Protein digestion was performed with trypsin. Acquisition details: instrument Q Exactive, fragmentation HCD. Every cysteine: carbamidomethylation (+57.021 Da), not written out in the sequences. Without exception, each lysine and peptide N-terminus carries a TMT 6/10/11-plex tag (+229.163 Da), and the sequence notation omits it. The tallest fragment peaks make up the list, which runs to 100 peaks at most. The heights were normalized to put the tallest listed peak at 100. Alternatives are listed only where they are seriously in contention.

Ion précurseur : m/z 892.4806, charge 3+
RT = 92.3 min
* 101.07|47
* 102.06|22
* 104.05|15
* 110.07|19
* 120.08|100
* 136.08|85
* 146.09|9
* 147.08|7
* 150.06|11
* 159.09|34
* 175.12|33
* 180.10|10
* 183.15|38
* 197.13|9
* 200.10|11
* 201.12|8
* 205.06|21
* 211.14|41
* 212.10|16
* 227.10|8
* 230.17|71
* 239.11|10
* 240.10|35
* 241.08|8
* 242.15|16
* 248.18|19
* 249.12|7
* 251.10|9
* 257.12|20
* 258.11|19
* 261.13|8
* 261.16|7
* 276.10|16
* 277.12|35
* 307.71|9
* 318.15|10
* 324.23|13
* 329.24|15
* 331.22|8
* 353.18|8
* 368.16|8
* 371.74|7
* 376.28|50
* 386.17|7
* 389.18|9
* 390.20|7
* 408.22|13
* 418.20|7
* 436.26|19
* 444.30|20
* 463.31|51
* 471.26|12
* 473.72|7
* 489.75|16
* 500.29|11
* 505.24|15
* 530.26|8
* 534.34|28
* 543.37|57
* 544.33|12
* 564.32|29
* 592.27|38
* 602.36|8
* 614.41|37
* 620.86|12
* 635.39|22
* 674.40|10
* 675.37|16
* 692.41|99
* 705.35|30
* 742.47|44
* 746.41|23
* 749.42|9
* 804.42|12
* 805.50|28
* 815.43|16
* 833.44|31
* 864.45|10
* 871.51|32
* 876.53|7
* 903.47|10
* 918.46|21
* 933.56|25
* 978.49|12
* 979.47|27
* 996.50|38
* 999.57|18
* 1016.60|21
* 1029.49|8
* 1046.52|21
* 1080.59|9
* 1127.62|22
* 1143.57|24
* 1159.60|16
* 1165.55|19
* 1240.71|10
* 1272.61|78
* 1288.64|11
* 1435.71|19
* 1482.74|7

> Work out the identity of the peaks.
y1 376.28, y2 463.31, y3 534.34, y4 635.39, y5 692.41, y6 805.50, y7 876.53, y8 933.56, y9 1080.59, b1 329.24, b3 544.33, b4 675.37, b5 746.41, b6 833.44, b7 996.50, b8 1143.57, b9 1272.61, b11 1482.74, y5-H2O 674.40, b6-H2O 815.43, b7-H2O 978.49, b7-NH3 979.47, int GAI 242.15, int M(+15.99)GA 276.10, int IM(+15.99)G 318.15, int PLI 324.23, int IM(+15.99)GA 389.18, int PLIM(+15.99) 471.26, imm Q 101.07, imm E 102.06, imm M 104.05, imm F 120.08, imm Y 136.08, cleaved tag 230.17

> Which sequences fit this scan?
VSQMASYFEPLIM(+15.99)GAIGTASK (confidence 99%)

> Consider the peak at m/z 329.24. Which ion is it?
Peak at m/z 329.24, assigned b1: the first residue (V), charge 1+.

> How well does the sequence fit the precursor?
The error is +3.1 ppm, given a calculated m/z of 892.4778.